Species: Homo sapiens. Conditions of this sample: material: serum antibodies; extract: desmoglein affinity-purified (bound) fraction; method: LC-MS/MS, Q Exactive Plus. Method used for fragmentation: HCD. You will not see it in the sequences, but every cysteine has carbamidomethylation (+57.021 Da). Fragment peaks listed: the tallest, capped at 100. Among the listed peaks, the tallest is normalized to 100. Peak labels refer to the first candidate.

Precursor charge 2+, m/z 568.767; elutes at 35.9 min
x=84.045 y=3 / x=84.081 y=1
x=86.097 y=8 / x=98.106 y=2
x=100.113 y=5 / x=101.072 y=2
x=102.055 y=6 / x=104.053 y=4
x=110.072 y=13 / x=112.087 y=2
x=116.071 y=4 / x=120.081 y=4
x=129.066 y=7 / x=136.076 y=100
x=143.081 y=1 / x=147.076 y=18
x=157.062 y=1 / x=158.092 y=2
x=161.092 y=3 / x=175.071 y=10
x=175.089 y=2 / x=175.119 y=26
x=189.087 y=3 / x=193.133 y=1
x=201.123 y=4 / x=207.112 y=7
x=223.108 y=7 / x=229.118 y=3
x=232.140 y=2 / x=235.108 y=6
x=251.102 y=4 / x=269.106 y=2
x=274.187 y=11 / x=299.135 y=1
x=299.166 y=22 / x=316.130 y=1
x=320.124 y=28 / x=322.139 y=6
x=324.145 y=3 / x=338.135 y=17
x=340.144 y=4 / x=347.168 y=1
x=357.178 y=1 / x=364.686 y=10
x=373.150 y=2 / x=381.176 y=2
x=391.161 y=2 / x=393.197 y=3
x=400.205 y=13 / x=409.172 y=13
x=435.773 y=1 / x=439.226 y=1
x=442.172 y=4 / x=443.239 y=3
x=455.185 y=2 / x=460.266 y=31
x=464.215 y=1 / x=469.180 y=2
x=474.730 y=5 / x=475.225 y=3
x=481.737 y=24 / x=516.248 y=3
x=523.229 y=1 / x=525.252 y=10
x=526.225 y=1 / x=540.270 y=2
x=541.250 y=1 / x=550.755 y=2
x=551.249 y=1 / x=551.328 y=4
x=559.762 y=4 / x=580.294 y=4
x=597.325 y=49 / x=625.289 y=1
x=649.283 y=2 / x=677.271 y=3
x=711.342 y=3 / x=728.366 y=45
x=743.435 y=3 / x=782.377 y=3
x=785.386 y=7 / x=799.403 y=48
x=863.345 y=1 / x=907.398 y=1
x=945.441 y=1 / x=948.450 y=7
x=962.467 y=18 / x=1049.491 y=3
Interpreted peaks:
immonium M	104.053
immonium H	110.072
immonium R-NH3	112.087
immonium Y	136.076
a2	147.076
b2-H2O	157.062
y1-NH3	158.092
b2	175.071
y1	175.119
int. YA-CO	207.112
int. SY-CO	223.108
int. YA	235.108
int. SY	251.102
int. MH	269.106
y2	274.187
y4^2	299.166
b3-H2O	320.124
int. SYA	322.139
int. HW	324.145
b3	338.135
int. AMH	340.144
y5^2	364.686
a4	381.176
b4-H2O	391.161
y6^2	400.205
b4	409.172
y3-NH3	443.239
int. MHW	455.185
y3	460.266
y7^2	481.737
y8-H2O^2	516.248
y8^2	525.252
int. AMHW	526.225
parent-H2O^2	559.762
y4-NH3	580.294
y4	597.325
b6	677.271
y5-NH3	711.342
y5	728.366
y6-NH3	782.377
y6	799.403
b7	863.345
y7-NH3	945.441
y7	962.467
y8	1049.491
Sequence: SSYAMHWVR (0.99)
Intensity explained: 83% | Bond coverage: 8 of 8 | Measured neutral mass: 1135.519 Da | Order not shown by the fragments: none